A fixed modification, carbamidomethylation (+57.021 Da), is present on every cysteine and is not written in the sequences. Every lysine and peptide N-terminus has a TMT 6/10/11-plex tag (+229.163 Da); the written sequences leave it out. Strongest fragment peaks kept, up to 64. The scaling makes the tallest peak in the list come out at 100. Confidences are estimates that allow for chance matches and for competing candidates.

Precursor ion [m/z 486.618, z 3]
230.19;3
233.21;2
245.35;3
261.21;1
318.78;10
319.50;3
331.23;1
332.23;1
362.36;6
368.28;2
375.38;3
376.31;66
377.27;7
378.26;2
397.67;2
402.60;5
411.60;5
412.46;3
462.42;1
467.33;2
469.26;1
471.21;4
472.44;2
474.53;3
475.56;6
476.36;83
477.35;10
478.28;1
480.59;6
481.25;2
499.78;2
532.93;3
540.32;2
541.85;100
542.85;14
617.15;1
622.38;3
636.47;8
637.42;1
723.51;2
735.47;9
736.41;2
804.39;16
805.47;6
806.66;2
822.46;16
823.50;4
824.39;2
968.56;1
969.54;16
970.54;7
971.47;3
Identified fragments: 376.31 (y1) | 245.35 (y2(2+)) | 636.47 (y3) | 318.78 (y3(2+)) | 723.51 (y4) | 362.36 (y4(2+)) | 476.36 (y6(2+)) | 622.38 (b3) | 735.47 (b4) | 822.46 (b5) | 969.54 (b6) | 541.85 (b7(2+)) | 804.39 (b5-18) | 532.93 (b7-18(2+)) | 377.27 (y1 M+1) | 637.42 (y3 M+1) | 736.41 (b4 M+1) | 823.50 (b5 M+1) | 970.54 (b6 M+1)
First choice: NYDLSFLK (prob. 0.99)
Modifications: only the fixed ones
Monoisotopic mass: 1456.8332 Da
Explained intensity: 78%
Bonds covered: 6 of 7
Neutral mass: 1456.832 Da

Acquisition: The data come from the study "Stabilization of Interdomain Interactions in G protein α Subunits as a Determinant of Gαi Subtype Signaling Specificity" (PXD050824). Sample from Homo sapiens. On-bead tryptic digestion of proximity-labeled proteins, TMT 11-plex labeling, high-pH reversed-phase fractionation into eight fractions; nanoLC C18 50 cm, Orbitrap Fusion with multinotch SPS-MS3 quantitation. Protein cleavage by trypsin. The peptide ions were fragmented by CID; the mass spectrometer was Orbitrap Fusion. Fragment m/z values are accurate only to about 0.5.